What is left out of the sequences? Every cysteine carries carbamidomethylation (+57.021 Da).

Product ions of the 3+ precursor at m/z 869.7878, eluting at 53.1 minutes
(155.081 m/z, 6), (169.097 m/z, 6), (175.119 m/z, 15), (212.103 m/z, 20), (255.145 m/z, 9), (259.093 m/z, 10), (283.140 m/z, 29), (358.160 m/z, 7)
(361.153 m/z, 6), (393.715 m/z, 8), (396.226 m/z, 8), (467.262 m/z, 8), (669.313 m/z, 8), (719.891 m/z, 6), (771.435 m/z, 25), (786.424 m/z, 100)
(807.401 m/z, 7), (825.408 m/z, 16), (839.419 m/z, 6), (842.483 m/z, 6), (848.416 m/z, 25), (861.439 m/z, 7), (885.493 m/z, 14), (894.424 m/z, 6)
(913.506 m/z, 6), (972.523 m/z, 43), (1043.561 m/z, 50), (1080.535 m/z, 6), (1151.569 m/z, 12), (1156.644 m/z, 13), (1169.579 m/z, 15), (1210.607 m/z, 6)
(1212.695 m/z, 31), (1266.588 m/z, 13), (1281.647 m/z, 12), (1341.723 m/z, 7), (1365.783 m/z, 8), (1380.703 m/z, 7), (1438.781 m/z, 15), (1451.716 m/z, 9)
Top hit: GPSADGALGVSVSAPGGAIASVPNWTLR [probable]
Chemical formula: C114H183N33O37
Precursor mass error: -1.4 ppm
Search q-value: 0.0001
Taxon: Bos taurus
Measured neutral mass: 2606.342 Da
Order taken from the database: G1-P2, S3-L8, G9-V10, S11-A14, G16-A18, P23-L27
Matched peaks:
(155.081 m/z, 6) b2, (169.097 m/z, 6) int. AP, (175.119 m/z, 15) y1, (212.103 m/z, 20) int. PN, (255.145 m/z, 9) ?, (259.093 m/z, 10) ?, (283.140 m/z, 29) int. APGG, (358.160 m/z, 7) ?
(361.153 m/z, 6) ?, (393.715 m/z, 8) y6(2+), (396.226 m/z, 8) int. PGGAI, (467.262 m/z, 8) int. PGGAIA, (669.313 m/z, 8) b8, (719.891 m/z, 6) y14(2+), (771.435 m/z, 25) ?, (786.424 m/z, 100) y6
(807.401 m/z, 7) b10-18, (825.408 m/z, 16) b10, (839.419 m/z, 6) ?, (842.483 m/z, 6) ?, (848.416 m/z, 25) ?, (861.439 m/z, 7) ?, (885.493 m/z, 14) y7, (894.424 m/z, 6) b11-18
(913.506 m/z, 6) ?, (972.523 m/z, 43) y8, (1043.561 m/z, 50) y9, (1080.535 m/z, 6) b13-18, (1151.569 m/z, 12) b14-18, (1156.644 m/z, 13) y10, (1169.579 m/z, 15) b14, (1210.607 m/z, 6) ?
(1212.695 m/z, 31) ?, (1266.588 m/z, 13) ?, (1281.647 m/z, 12) ?, (1341.723 m/z, 7) y13, (1365.783 m/z, 8) ?, (1380.703 m/z, 7) ?, (1438.781 m/z, 15) y14, (1451.716 m/z, 9) b18

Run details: The biological material was derived from Bos taurus. Cleavage enzyme: trypsin. MS instrument: Q Exactive HF | fragmentation: HCD.